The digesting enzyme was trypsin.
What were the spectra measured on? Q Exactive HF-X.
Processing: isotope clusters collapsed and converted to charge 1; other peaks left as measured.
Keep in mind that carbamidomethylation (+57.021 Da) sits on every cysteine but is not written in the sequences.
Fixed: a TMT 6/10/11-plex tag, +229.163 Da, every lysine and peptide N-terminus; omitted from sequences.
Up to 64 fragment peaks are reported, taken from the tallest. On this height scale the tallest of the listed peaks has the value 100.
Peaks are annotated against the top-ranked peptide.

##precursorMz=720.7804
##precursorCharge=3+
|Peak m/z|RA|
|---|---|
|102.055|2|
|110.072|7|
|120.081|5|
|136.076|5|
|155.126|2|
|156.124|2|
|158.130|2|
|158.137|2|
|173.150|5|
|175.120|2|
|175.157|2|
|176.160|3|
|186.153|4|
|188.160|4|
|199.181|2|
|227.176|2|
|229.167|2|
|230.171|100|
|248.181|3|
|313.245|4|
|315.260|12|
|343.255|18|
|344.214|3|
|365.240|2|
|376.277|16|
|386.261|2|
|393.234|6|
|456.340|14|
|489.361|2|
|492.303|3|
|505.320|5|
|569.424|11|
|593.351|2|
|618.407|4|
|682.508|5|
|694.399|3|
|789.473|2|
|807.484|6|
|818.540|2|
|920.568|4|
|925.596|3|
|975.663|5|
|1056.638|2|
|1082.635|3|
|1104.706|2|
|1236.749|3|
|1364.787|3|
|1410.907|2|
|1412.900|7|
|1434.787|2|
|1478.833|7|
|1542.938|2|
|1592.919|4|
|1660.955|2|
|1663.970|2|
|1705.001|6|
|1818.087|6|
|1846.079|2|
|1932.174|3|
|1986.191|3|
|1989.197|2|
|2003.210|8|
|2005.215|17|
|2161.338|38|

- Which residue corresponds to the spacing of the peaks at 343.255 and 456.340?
  Subtraction gives 113.085, which matches the residue mass of leucine or isoleucine (L/I) (113.084).

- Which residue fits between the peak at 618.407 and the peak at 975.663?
  The residue matching the gap of 357.256 is lysine (K) with a TMT 6/10/11-plex tag, residue mass 357.258.

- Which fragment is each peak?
  102.06 is immonium E, 230.17 is tag ion, 315.26 is a(1)+, 343.26 is b(1)+, 376.28 is y(1)+, 456.34 is b(2)+, 505.32 is y(2)+, 569.42 is b(3)+, 618.41 is y(3)+, 682.51 is b(4)+, 925.60 is b(6)+, 975.66 is y(4)+, 1056.64 is b(7)+, 1104.71 is y(5)+, 1364.79 is y(7)+, 1478.83 is y(8)+, 1542.94 is b(9)+, 1705.00 is y(10)+, 1818.09 is y(11)+

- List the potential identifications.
  ILLLNEMEKLEK (prob. 0.99)

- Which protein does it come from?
  Glycogen debranching enzyme (AGL, P35573), residues 9 to 20.

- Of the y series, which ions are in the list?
  y1, y2, y3, y4, y5, y7, y8, y10 and y11.

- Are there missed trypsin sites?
  1 missed, following K9.

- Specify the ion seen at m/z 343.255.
  The peak at m/z 343.255 is the ion b(1)+, which here means the first residue (I), charge 1+.